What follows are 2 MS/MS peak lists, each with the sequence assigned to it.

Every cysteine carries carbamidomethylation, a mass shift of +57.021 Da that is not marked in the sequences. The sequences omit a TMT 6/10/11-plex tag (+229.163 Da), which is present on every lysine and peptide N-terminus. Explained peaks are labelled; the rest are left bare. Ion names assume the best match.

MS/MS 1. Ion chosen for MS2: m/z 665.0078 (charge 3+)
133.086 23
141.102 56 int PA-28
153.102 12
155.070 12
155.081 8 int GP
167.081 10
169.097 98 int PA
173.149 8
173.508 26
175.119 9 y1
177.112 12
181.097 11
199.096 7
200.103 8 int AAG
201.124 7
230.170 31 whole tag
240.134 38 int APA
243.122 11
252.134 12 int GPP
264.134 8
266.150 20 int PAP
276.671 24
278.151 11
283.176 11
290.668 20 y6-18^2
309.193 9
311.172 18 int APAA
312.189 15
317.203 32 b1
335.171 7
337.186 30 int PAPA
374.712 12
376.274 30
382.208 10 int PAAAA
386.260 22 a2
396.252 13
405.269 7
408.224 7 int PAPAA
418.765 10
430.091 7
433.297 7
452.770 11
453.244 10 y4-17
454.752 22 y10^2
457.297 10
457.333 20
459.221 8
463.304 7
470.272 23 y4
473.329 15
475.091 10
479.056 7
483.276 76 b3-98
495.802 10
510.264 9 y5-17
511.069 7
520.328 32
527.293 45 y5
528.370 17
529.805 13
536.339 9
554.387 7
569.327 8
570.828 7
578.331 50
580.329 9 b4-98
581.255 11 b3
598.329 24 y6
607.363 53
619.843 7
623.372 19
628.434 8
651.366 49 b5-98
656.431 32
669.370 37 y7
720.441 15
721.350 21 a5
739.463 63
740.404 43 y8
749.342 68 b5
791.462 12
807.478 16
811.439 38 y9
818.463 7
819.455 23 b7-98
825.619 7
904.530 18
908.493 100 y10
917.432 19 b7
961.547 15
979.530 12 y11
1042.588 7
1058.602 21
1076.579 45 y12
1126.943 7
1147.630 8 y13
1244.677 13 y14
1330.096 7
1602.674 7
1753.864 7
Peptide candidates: {"SPS(+79.97)PAPAPAPAAAAGPPTR": "95%"}
Precursor error: -0.9 ppm; Cleavages seen: 14 of 18; Species: Homo sapiens; Measured neutral mass: 1992.002 Da

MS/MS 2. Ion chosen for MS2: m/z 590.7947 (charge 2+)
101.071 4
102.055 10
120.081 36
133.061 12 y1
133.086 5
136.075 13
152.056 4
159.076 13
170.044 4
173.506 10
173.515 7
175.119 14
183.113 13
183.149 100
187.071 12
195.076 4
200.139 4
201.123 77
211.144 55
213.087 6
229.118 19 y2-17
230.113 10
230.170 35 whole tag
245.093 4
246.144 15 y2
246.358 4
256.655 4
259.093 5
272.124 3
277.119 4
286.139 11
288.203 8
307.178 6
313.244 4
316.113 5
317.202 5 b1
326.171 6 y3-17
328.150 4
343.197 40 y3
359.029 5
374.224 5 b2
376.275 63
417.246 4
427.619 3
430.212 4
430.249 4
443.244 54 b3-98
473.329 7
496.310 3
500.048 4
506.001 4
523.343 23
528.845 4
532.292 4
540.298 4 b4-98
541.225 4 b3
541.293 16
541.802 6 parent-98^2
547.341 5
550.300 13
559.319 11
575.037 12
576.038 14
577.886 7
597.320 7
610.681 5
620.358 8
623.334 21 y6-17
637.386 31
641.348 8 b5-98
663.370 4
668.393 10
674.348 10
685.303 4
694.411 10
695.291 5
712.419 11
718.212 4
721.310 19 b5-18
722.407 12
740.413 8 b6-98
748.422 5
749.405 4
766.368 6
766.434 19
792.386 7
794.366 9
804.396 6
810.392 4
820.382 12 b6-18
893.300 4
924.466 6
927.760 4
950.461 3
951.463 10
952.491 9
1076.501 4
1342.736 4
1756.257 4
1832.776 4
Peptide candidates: {"SGS(+79.97)PTVPIN": "99%"}
Precursor error: +0.8 ppm; Cleavages seen: 6 of 8; Species: Homo sapiens; Measured neutral mass: 1179.575 Da

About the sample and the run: The sample derives from Homo sapiens. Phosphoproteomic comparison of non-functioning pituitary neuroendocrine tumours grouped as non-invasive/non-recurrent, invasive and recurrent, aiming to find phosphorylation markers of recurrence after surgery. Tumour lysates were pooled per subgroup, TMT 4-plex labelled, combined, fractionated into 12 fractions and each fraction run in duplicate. Sample details: material: pituitary tumour tissue; clinical group: non-functioning pituitary tumour; extract: TiO2 phosphopeptide enrichment; tmt channels: non-invasive/non-recurrent (126), invasive (127, 129), recurrent (130); fraction: bRPLC fraction 4. enzyme=trypsin. Instrument: LTQ Orbitrap, HCD.